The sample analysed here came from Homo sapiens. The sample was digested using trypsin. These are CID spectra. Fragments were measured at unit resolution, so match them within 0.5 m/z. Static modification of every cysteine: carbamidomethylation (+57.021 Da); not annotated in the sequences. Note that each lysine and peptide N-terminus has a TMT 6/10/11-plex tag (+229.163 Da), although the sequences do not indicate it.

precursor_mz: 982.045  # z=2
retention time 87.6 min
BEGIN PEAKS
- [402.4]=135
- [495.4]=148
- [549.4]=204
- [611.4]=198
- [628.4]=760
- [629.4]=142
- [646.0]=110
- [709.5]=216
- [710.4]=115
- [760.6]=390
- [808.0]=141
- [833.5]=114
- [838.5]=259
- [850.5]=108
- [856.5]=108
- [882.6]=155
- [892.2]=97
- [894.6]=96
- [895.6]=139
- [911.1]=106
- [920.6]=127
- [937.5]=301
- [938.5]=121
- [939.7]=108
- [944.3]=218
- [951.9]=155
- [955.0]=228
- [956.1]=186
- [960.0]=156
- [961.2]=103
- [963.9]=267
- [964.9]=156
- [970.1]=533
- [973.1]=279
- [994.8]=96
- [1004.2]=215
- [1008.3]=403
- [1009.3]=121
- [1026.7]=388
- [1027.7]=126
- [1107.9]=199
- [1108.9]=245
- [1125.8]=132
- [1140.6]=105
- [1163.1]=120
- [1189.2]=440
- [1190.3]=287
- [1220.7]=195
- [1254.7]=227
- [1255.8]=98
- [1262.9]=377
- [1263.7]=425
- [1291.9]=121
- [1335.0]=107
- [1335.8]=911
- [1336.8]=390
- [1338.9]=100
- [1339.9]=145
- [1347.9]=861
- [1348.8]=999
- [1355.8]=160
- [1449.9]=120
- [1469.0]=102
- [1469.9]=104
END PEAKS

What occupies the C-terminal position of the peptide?
R, that is, arginine.

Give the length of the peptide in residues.
The peptide is 15 residues long.

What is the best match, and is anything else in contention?
HQLTEVGLLDNPELR - 99%

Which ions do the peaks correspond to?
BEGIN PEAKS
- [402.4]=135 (unknown)
- [495.4]=148 (b2)
- [549.4]=204 (unknown)
- [611.4]=198 (unknown)
- [628.4]=760 (y5)
- [629.4]=142 (y5 iso1)
- [646.0]=110 (unknown)
- [709.5]=216 (b4)
- [710.4]=115 (b4 iso1)
- [760.6]=390 (unknown)
- [808.0]=141 (unknown)
- [833.5]=114 (unknown)
- [838.5]=259 (b5)
- [850.5]=108 (unknown)
- [856.5]=108 (y7)
- [882.6]=155 (unknown)
- [892.2]=97 (unknown)
- [894.6]=96 (unknown)
- [895.6]=139 (unknown)
- [911.1]=106 (unknown)
- [920.6]=127 (b6-NH3)
- [937.5]=301 (b6)
- [938.5]=121 (b6 iso1)
- [939.7]=108 (unknown)
- [944.3]=218 (unknown)
- [951.9]=155 (unknown)
- [955.0]=228 (unknown)
- [956.1]=186 (unknown)
- [960.0]=156 (unknown)
- [961.2]=103 (unknown)
- [963.9]=267 (unknown)
- [964.9]=156 (unknown)
- [970.1]=533 (unknown)
- [973.1]=279 (precursor-H2O^2)
- [994.8]=96 (unknown)
- [1004.2]=215 (unknown)
- [1008.3]=403 (unknown)
- [1009.3]=121 (unknown)
- [1026.7]=388 (y9)
- [1027.7]=126 (y9 iso1)
- [1107.9]=199 (unknown)
- [1108.9]=245 (unknown)
- [1125.8]=132 (y10)
- [1140.6]=105 (unknown)
- [1163.1]=120 (unknown)
- [1189.2]=440 (unknown)
- [1190.3]=287 (unknown)
- [1220.7]=195 (b9)
- [1254.7]=227 (y11)
- [1255.8]=98 (y11 iso1)
- [1262.9]=377 (unknown)
- [1263.7]=425 (unknown)
- [1291.9]=121 (unknown)
- [1335.0]=107 (unknown)
- [1335.8]=911 (b10)
- [1336.8]=390 (b10 iso1)
- [1338.9]=100 (unknown)
- [1339.9]=145 (unknown)
- [1347.9]=861 (unknown)
- [1348.8]=999 (unknown)
- [1355.8]=160 (y12)
- [1449.9]=120 (b11)
- [1469.0]=102 (y13)
- [1469.9]=104 (y13 iso1)
END PEAKS

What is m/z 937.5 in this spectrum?
It is b6 at m/z 937.5: the first 6 residues (HQLTEV), charge 1+.

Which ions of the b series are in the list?
b2, b4, b5, b6, b9, b10 and b11.